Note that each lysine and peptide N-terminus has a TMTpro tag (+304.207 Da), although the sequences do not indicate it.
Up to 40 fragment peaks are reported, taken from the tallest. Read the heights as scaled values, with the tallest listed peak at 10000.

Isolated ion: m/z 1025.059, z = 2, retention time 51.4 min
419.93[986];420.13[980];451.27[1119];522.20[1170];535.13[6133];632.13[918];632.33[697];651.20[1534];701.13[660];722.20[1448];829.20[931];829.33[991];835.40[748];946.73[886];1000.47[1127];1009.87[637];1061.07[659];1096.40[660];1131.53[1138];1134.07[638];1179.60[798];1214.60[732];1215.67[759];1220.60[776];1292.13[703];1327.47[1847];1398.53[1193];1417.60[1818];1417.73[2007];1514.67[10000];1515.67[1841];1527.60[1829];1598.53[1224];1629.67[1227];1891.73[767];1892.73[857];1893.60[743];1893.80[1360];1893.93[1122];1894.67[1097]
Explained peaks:
* 451.27 = y1 +K
* 522.20 = y2 +A
* 651.20 = y3 +E
* 722.20 = y4 +A
* 835.40 = y5 +L
* 1220.60 = y9
* 1417.73 = y11 +S[Dehydrated]Q
* 1514.67 = y12 +P
* 1629.67 = y13 +D
* 419.93 = b1 +D
* 535.13 = b2 +D
* 632.13 = b3 +P
* 701.13 = b4 +S[Dehydrated]
* 829.33 = b5 +Q
* 1214.60 = b9
* 1327.47 = b10 +L
* 1398.53 = b11 +A
* 1527.60 = b12 +E
* 1598.53 = b13 +A
* 1515.67 = y12 isotope
Best match: DDPS[Dehydrated]QSANLLAEAK - 0.85
Modifications: dehydration on S4
Elemental formula: C76[13C]14H147N19[15N]4O30
Share of listed intensity explained: 68%
Bond coverage: 10 of 13
Protein match: Immunoglobulin G-binding protein A (spa, P38507)
Taxon: Staphylococcus aureus
Order not shown by the fragments: S6-L9

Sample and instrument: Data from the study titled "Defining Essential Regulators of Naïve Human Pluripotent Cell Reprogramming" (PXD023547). The sample was prepared from Homo sapiens. Conditions of this sample: material: pluripotent stem cell chromatin; extract: anti-PCGF3+5 chromatin immunoprecipitation (RIME). Enzyme used for proteolysis: trypsin. The mass spectrometer used was Orbitrap Fusion Lumos, with CID as the fragmentation method. Fragment masses are of low resolution, good to about 0.5 m/z.